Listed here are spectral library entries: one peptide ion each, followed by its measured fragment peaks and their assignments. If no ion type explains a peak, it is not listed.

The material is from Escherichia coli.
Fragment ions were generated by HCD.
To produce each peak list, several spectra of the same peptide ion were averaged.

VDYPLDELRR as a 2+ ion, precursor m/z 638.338
102.0549 : 2 (immonium E); 112.0867 : 4 (immonium R-NH3); 136.0754 : 32 (immonium Y); 158.0918 : 1 (y_1-NH3); 175.1189 : 21 (y_1); 183.1490 : 3 (internal PL-CO); 187.1076 : 3 (a_2); 201.1230 : 2 (internal LD-CO); 211.1435 : 2 (internal PL); 215.1029 : 8 (b_2)
215.1377 : 2 (internal EL-CO); 229.1175 : 1 (internal LD); 233.1279 : 2 (internal YP-CO); 243.1330 : 1 (internal EL); 261.1228 : 2 (internal YP); 326.1710 : 6 (internal PLD); 344.6901 : 1 (y_5++); 378.1655 : 2 (b_3); 441.2460 : 7 (y_7-NH3++); 444.3045 : 3 (y_3)
449.7588 : 26 (y_7++); 522.2870 : 3 (y_8-H2O++); 522.7789 : 6 (y_8-NH3++); 531.2905 : 100 (y_8++); 556.3232 : 2 (y_4-NH3); 573.3471 : 9 (y_4); 580.2921 : 1 (y_9-NH3++); 588.8040 : 4 (y_9++); 629.3316 : 3 (prec-H2O++); 671.3478 : 3 (y_5-NH3)
688.3758 : 2 (y_5); 703.3299 : 1 (b_6); 724.3998 : 2 (internal PLDELR); 784.4343 : 3 (y_6-NH3); 801.4618 : 2 (y_6); 880.5016 : 2 (y_7-H2O); 881.4862 : 8 (y_7-NH3); 898.5105 : 6 (y_7); 1044.5479 : 1 (y_8-NH3); 1101.5576 : 3 (b_9)
1159.5778 : 1 (y_9-NH3)
How sure: 0.99

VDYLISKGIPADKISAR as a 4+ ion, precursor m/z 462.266
136.0757 : 57 (immonium Y); 141.1022 : 8 (internal PA-CO); 143.1179 : 11 (internal GI-CO); 158.0922 : 4 (y_1-NH3); 159.0767 : 2 (internal SA); 169.0972 : 20 (internal PA); 171.1126 : 6 (internal GI); 173.1283 : 5 (internal IS-CO); 175.1190 : 23 (y_1); 186.1236 : 4 (internal KG)
187.1078 : 24 (a_2); 198.1236 : 4 (internal SK-H2O); 199.1805 : 12 (internal LI-CO); 201.1233 : 7 (internal IS); 215.1026 : 13 (b_2); 216.1343 : 22 (internal SK); 227.1755 : 4 (internal LI); 244.1291 : 5 (internal DK); 246.1560 : 4 (y_2); 249.1597 : 22 (internal YL-CO)
251.1026 : 67 (internal DY-CO); 255.1450 : 3 (internal SKG-H2O); 273.1565 : 4 (internal SKG); 277.1546 : 12 (internal YL); 279.0975 : 44 (internal DY); 279.1737 : 3 (y_5-NH3++); 282.1810 : 3 (internal IPA); 284.1237 : 8 (internal PAD); 287.6871 : 5 (y_5++); 299.2077 : 5 (internal KGI)
333.1880 : 27 (y_3); 345.2012 : 4 (y_6++); 378.1665 : 4 (b_3); 380.7200 : 3 (y_7++); 392.1816 : 19 (internal DYL); 412.2184 : 7 (internal PADK); 414.9104 : 4 (y_12+++); 429.2458 : 53 (y_8++); 446.2724 : 34 (y_4); 452.6049 : 6 (y_13+++)
514.2985 : 8 (y_10++); 574.3675 : 24 (y_5); 578.3465 : 15 (y_11++); 582.9964 : 9 (y_16+++); 621.8617 : 30 (y_12++); 672.3639 : 5 (y_6-NH3); 678.4026 : 21 (y_13++); 689.3953 : 19 (y_6); 734.9466 : 13 (y_14++); 760.4294 : 15 (y_7)
840.4639 : 5 (y_8-NH3); 857.4834 : 100 (y_8); 970.5688 : 5 (y_9); 1027.5891 : 27 (y_10)
How sure: 0.99

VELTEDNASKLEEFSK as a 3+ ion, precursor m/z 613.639
102.0552 : 37 (immonium E); 120.0810 : 68 (immonium F); 129.1025 : 62 (y_1-H2O); 130.0862 : 26 (y_1-NH3); 147.1129 : 33 (y_1); 201.1236 : 100 (a_2); 229.1190 : 86 (b_2); 234.1455 : 20 (y_2); 381.2132 : 16 (y_3); 576.7976 : 13 (y_10++)
634.3098 : 20 (y_11++); 698.8353 : 19 (y_12++); 749.3604 : 59 (y_13++); 752.3812 : 12 (y_6); 805.9003 : 53 (y_14++); 806.4024 : 58 (y_14++ isotope); 861.9107 : 16 (y_15-NH3++); 870.4232 : 26 (y_15++); 967.5093 : 18 (y_8)
How sure: 0.99